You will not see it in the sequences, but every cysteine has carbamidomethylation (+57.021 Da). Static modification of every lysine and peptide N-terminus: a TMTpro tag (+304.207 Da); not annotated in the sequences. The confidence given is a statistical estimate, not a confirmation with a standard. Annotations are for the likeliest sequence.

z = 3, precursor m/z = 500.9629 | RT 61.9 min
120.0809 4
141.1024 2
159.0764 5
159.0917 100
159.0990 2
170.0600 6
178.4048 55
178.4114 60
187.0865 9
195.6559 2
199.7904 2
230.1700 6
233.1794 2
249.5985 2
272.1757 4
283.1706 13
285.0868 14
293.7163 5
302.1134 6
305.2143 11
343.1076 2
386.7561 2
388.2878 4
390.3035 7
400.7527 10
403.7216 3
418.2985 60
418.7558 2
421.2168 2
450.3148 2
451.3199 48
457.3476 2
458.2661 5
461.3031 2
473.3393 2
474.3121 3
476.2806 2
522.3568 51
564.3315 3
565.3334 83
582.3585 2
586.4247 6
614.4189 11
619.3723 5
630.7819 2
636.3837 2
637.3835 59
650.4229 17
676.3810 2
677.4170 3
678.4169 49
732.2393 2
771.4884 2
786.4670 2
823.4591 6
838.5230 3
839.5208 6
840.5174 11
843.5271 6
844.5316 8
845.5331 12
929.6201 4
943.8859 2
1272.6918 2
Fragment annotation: y1 (451.32), y2 (522.36), y3 (637.38), y4 (823.46), b1 (418.30), b2 (565.33), b3 (678.42), y3-H2O (619.37), y4-NH3^2 (403.72), b3-CH4SO (614.42), a1 (390.30), a3 (650.42), int. WD (302.11), immonium W (159.09), tag ion (305.21)
Candidate: LM[Oxidation]LWDAK (confident, 99%)
Elemental formula: C57[13C]14H115N11[15N]4O17S
Theoretical neutral mass: 1499.8667 Da
Share of listed intensity explained: 62%
Backbone bonds with an ion: 6 of 6
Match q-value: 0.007
Species: Homo sapiens
Order not shown by the fragments: none

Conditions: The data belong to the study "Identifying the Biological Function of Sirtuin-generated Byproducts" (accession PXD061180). Sample origin: Homo sapiens. Sample details: strain: HCT116; material: cell lysate; extract: soluble fraction after 48-58 °C heat gradient; multiplexed treatments: water control, O-acetyl-ADP-ribose, ADP-ribose, nicotinamide, NAD, AMP (1 mM each). Enzymatic digestion was performed using trypsin. The peptide ions were fragmented by HCD; the mass spectrometer was Orbitrap Fusion Lumos.